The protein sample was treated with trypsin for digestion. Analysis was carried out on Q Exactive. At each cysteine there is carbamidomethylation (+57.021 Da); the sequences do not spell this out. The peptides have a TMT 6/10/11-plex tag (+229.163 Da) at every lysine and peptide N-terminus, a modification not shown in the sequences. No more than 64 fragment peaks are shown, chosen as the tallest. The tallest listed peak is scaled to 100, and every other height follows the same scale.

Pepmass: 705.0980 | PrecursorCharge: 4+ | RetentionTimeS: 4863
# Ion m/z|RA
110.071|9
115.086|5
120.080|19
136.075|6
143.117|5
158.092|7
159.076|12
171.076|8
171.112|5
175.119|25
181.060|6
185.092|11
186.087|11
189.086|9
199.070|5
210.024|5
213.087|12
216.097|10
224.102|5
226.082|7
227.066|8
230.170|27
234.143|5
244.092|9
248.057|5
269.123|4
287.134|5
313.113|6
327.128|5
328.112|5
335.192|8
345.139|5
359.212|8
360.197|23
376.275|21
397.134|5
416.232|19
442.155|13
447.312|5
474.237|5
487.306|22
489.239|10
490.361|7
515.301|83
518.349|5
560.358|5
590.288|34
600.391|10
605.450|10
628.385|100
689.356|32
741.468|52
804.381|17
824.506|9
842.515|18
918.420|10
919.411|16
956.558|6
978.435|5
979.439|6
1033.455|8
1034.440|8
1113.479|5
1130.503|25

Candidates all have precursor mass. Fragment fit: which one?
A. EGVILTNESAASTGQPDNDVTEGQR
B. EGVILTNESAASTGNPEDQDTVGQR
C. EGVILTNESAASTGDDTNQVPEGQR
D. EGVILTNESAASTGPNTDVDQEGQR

Answer: A

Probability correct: 99%
Fragment matches:
y1-NH3+	158.092
SA internal	159.076
ST-H2O internal	171.076
y1+	175.119
PD-CO internal	185.092
GQ internal	186.087
ST internal	189.086
PD internal	213.087
TN internal	216.097
NE-H2O internal	226.082
tag ion	230.170
NE internal	244.092
y5-NH3++	287.134
PDN internal	327.128
TNE internal	345.139
b1+	359.212
y3+	360.197
b2+	416.232
PDND internal	442.155
a3+	487.306
y4+	489.239
b3+	515.301
y5+	590.288
a4+	600.391
b4+	628.385
y6+	689.356
b5+	741.468
y7+	804.381
b6-H2O+	824.506
b6+	842.515
y8+	918.420
b7+	956.558
y9+	1033.455
y10-NH3+	1113.479
y10+	1130.503